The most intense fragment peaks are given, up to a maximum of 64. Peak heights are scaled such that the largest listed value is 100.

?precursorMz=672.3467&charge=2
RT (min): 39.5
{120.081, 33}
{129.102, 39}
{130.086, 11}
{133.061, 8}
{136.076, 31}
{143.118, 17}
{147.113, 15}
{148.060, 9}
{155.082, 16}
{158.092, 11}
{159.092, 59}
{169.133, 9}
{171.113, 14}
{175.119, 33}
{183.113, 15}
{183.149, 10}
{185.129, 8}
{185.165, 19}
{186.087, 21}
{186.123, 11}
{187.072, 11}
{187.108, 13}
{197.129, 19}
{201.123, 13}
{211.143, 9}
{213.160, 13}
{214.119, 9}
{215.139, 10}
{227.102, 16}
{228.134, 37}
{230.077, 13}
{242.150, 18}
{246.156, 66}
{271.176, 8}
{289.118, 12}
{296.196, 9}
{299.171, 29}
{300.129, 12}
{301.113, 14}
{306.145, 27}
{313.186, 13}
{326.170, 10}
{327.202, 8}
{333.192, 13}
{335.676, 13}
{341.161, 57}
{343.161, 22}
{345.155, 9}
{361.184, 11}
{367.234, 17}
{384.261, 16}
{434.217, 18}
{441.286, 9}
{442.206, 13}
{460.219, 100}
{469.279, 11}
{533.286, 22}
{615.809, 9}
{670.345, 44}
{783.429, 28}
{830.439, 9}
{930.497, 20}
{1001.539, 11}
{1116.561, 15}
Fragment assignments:
  120.08 imm. F
  158.09 y1-NH3
  175.12 y1
  228.13 b2
  301.11 internal NDA
  335.68 y5 2+
  343.16 b3
  434.22 y3
  533.29 y4
  615.81 y10 2+
  670.35 y5
  783.43 y6
  930.50 y7
  1001.54 y8
  1116.56 y9
Candidate peptides:
- INDAFLHVMQR (prob. 0.99)
Molecular formula: C59H94N18O16S
Mass error: -2.0 ppm
Explained intensity: 27%
Bond coverage: 9 of 10
Organism: Mus musculus
Measured neutral mass: 1342.679 Da

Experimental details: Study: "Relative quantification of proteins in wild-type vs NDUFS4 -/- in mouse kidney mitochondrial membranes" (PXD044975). The sample was sourced from Mus musculus. The study examines how loss of complex I subunit NDUFS4, in a mouse model of Leigh syndrome, affects complex I structure, assembly and function. This dataset gives label-free relative quantification of proteins in kidney mitochondrial membranes from wild-type and ndufs4 knockout littermates, with repeated injections of one sample per genotype. Kidney mitochondrial membranes (20 µg) digested with trypsin in 0.5% deoxycholate for 48 h; deoxycholate removed by ethyl acetate extraction; nano C18 reverse-phase LC, 84 min gradient; Q Exactive Plus, HCD top-10 DDA, label-free. The peptides result from digestion with trypsin. Fragmentation used: HCD.